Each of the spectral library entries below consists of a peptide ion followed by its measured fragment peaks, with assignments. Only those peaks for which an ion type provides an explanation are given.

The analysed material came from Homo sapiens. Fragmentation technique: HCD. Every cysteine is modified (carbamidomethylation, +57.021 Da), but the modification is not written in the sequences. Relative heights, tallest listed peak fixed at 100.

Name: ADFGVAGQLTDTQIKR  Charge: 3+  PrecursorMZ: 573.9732
{120.081, 100} (imm(F))
{129.066, 11} (AG internal)
{129.103, 42} (GV-CO internal)
{157.097, 10} (GV internal)
{159.077, 15} (a2)
{175.119, 47} (y1)
{186.088, 19} (GQ internal)
{187.072, 12} (b2)
{187.144, 12} (LT-CO internal)
{197.129, 13} (LT-H2O internal)
{205.098, 18} (FG internal)
{215.139, 14} (LT internal)
{228.134, 9} (GVA internal)
{257.124, 26} (AGQ internal)
{303.215, 13} (y2)
{304.165, 12} (FGV internal)
{320.124, 12} (DFG internal)
{373.147, 8} (b4-H2O)
{391.160, 10} (b4)
{416.299, 11} (y3)
{487.784, 7} (y8^2+)
{544.355, 8} (y4)
{580.327, 16} (y10^2+)
{615.846, 34} (y11^2+)
{645.406, 46} (y5)
{693.889, 11} (y13^2+)
{760.437, 35} (y6)
{861.481, 82} (y7)
{974.568, 49} (y8)
{1159.644, 17} (y10)
{1230.679, 14} (y11)
Probability correct: 99%

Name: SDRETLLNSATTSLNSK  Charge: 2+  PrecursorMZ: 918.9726
{129.103, 61} (y1-H2O)
{130.087, 24} (y1-NH3)
{147.113, 31} (y1)
{202.082, 19} (NS internal)
{216.134, 22} (y2-H2O)
{228.134, 11} (LN internal)
{234.145, 100} (y2)
{315.166, 46} (LNS internal)
{331.161, 44} (y3-NH3)
{348.188, 85} (y3)
{359.166, 12} (b3)
{444.245, 12} (y4-NH3)
{461.274, 27} (y4)
{488.212, 12} (b4)
{531.279, 14} (y5-NH3)
{548.304, 48} (y5)
{589.257, 15} (b5)
{649.355, 35} (y6)
{674.350, 14} (a6)
{702.342, 31} (b6)
{750.405, 25} (y7)
{787.432, 18} (a7)
{815.427, 66} (b7)
{817.937, 15} (y15^2+)
{821.437, 14} (y8)
{908.467, 22} (y9)
{909.965, 20} (prec-H2O^2+)
{910.461, 37} (prec-NH3^2+)
{929.477, 47} (b8)
{998.499, 14} (b9-H2O)
{1016.505, 25} (b9)
{1022.511, 27} (y10)
{1087.539, 60} (b10)
{1135.598, 18} (y11)
{1160.588, 16} (a11)
{1188.591, 36} (b11)
{1261.634, 13} (a12)
{1289.630, 34} (b12)
{1348.670, 17} (a13)
{1358.663, 21} (b13-H2O)
{1376.667, 35} (b13)
{1461.764, 39} (y14-NH3)
{1489.755, 38} (b14)
{1603.799, 33} (b15)
{1604.795, 44} (b15 M+1)
Probability correct: 99%

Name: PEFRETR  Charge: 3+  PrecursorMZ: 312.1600
{112.088, 3} (imm(R-NH3))
{120.082, 7} (imm(F))
{157.109, 3} (y1-H2O)
{158.093, 4} (y1-NH3)
{175.119, 66} (y1)
{199.108, 6} (a2)
{272.646, 5} (y4-NH3^2+)
{276.168, 36} (y2)
{354.693, 69} (y5^2+)
{380.690, 6} (b6^2+)
{405.211, 17} (y3)
{410.212, 21} (y6-H2O^2+)
{410.708, 24} (y6-NH3^2+)
{419.215, 100} (y6^2+)
{433.219, 7} (EFR internal)
{544.292, 8} (y4-NH3)
Probability correct: 90%

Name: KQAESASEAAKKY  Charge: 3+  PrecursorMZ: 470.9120
{102.055, 88} (imm(E))
{136.075, 100} (imm(Y))
{173.092, 21} (AE-CO internal)
{182.081, 33} (y1)
{189.086, 15} (ES-CO internal)
{200.139, 34} (AK internal)
{201.086, 19} (AE internal)
{217.081, 30} (ES internal)
{240.133, 30} (b2-NH3)
{257.198, 33} (KK internal)
{271.178, 14} (AAK internal)
{288.119, 30} (AES internal)
{290.675, 43} (y5^2+)
{310.176, 65} (y2)
{328.201, 17} (b3)
{346.190, 19} (y6-H2O^2+)
{359.154, 14} (AESA internal)
{398.713, 43} (y7^2+)
{438.270, 50} (y3)
{457.240, 18} (b4)
{464.911, 15} (prec-H2O^3+)
{465.237, 37} (prec-NH3^3+)
{509.305, 62} (y4)
{526.262, 44} (b5-H2O)
{533.257, 22} (y10-H2O^2+)
{544.271, 79} (b5)
{577.783, 25} (y11^2+)
{580.341, 90} (y5)
{615.303, 64} (b6)
{632.809, 37} (y12-H2O^2+)
{633.297, 31} (y12-NH3^2+)
{684.329, 39} (b7-H2O)
{702.337, 36} (b7)
{709.387, 41} (y6)
{796.420, 58} (y7)
{831.387, 26} (b8)
{954.480, 22} (y9)
Probability correct: 99%